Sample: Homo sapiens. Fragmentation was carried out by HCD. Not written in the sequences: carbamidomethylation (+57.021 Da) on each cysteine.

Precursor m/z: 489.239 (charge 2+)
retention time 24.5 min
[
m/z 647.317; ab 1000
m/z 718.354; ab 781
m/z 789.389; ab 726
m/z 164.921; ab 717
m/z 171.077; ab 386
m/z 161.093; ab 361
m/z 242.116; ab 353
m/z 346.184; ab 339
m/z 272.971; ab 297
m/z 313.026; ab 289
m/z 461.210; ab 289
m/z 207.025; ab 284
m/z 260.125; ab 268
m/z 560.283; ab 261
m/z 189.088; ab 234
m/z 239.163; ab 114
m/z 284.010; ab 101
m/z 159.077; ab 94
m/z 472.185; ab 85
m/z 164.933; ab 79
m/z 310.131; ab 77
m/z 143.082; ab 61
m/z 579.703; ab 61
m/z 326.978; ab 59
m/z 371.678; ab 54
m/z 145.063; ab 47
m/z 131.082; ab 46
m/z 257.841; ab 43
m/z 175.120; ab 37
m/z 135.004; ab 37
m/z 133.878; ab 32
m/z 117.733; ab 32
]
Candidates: {"TSAASVDGNR": "99%"}
Modified residues: none | Matched intensity: 69% | Bonds covered: 7 of 9 | From protein: Protein NDRG2 (NDRG2, Q9UN36) | Protein positions: 334-343 | Species: Homo sapiens | Observed mass: 976.463 Da | Residues the ladder does not order: T1-S2, G8-N9
Annotated peaks:
[
m/z 647.317; ab 1000; label y6
m/z 718.354; ab 781; label y7
m/z 789.389; ab 726; label y8
m/z 164.921; ab 717; label n/a
m/z 171.077; ab 386; label b2-H2O
m/z 161.093; ab 361; label a2
m/z 242.116; ab 353; label b3-H2O
m/z 346.184; ab 339; label y3
m/z 272.971; ab 297; label n/a
m/z 313.026; ab 289; label n/a
m/z 461.210; ab 289; label y4
m/z 207.025; ab 284; label n/a
m/z 260.125; ab 268; label b3
m/z 560.283; ab 261; label y5
m/z 189.088; ab 234; label b2
m/z 239.163; ab 114; label n/a
m/z 284.010; ab 101; label n/a
m/z 159.077; ab 94; label int SA
m/z 472.185; ab 85; label n/a
m/z 164.933; ab 79; label n/a
m/z 310.131; ab 77; label n/a
m/z 143.082; ab 61; label int AA
m/z 579.703; ab 61; label n/a
m/z 326.978; ab 59; label n/a
m/z 371.678; ab 54; label n/a
m/z 145.063; ab 47; label n/a
m/z 131.082; ab 46; label int SA-CO
m/z 257.841; ab 43; label n/a
m/z 175.120; ab 37; label y1
m/z 135.004; ab 37; label n/a
m/z 133.878; ab 32; label n/a
m/z 117.733; ab 32; label n/a
]